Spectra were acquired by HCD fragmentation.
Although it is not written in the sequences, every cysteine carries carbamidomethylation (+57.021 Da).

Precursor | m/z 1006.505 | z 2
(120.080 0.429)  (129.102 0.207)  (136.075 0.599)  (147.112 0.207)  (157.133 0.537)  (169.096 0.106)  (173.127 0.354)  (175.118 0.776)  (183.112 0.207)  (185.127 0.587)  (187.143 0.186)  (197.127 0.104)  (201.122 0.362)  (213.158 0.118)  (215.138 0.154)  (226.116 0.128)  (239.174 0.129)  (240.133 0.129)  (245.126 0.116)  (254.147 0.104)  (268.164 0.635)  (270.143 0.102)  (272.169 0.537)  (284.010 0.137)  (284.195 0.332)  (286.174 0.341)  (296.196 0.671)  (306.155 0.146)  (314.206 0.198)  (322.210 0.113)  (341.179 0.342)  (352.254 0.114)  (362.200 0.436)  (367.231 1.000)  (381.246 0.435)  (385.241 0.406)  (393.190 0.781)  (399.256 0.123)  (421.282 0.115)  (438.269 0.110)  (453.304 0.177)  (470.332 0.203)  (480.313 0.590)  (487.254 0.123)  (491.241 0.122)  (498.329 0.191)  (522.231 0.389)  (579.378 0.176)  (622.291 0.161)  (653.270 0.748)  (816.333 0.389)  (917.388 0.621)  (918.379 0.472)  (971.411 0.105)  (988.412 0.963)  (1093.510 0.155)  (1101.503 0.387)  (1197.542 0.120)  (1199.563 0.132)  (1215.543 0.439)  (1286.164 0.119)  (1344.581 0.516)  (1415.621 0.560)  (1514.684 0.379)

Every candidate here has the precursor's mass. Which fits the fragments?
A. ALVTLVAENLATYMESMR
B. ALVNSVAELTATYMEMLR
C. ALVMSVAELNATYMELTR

Which one? A, ALVTLVAENLATYMESMR.

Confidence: near certain, 99%
Annotation: 136.075 (immonium Y); 157.133 (a2); 173.127 (int VT-28); 175.118 (y1); 183.112 (int VT-18); 185.127 (b2); 187.143 (int TL-28); 197.127 (int TL-18); 201.122 (int VT); 213.158 (int LV); 215.138 (int TL); 268.164 (int LAT-18); 284.195 (b3); 286.174 (int LAT); 296.196 (int LVT-18); 306.155 (y2); 314.206 (int LVT); 367.231 (b4-18); 385.241 (b4); 393.190 (y3); 470.332 (a5); 480.313 (b5-18); 498.329 (b5); 522.231 (y4); 579.378 (b6-18); 653.270 (y5); 816.333 (y6); 917.388 (y7); 988.412 (y8); 1101.503 (y9); 1197.542 (y10-18); 1215.543 (y10); 1344.581 (y11); 1415.621 (y12); 1514.684 (y13)